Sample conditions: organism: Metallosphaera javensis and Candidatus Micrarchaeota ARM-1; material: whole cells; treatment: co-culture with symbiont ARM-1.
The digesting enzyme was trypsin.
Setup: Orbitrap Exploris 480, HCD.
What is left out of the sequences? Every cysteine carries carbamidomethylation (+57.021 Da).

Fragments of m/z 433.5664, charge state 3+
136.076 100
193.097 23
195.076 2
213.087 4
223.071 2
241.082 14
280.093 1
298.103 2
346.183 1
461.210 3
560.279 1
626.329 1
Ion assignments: y3 +NGR 346.183, y4 +D 461.210, y5 +V 560.279, b5 626.329
Proposed sequence: EFHLVLVDNGR (90%)
Elemental formula: C58H91N17O17; Calculated monoisotopic mass: 1297.6779 Da; Matched intensity: 4%; Residues whose order the peaks leave open: E1-V5, N9-R11